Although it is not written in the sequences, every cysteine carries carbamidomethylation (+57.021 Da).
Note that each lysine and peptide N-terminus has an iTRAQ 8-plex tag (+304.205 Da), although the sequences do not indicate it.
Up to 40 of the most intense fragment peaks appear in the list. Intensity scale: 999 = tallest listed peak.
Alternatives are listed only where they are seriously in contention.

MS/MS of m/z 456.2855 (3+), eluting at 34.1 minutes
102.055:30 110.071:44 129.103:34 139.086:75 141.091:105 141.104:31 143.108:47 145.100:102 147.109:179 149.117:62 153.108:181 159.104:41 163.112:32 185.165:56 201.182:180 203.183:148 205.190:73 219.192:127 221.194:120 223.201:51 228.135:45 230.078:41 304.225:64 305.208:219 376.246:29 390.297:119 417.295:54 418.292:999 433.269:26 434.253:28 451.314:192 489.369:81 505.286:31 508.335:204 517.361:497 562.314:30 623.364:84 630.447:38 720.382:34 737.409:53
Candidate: LVINDGK (0.99)
PTMs: only the fixed ones; Bonds covered: 6 of 6; Taxon: Capra hircus; Observed mass: 1365.835 Da; Residues whose order the peaks leave open: none
What each peak is: 305.208 tag ion | 390.297 a1 | 418.292 b1 | 451.314 y1 | 489.369 a2 | 508.335 y2 | 517.361 b2 | 623.364 y3 | 630.447 b3 | 720.382 y4-NH3 | 737.409 y4

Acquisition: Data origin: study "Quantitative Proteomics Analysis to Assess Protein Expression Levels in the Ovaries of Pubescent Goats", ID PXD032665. Species sampled: Capra hircus. Sample details: strain: Anhui white goat; material: ovary; itraq mix: prepubertal and pubertal ovaries. Protease for the digest: trypsin. Acquired on Q Exactive HF.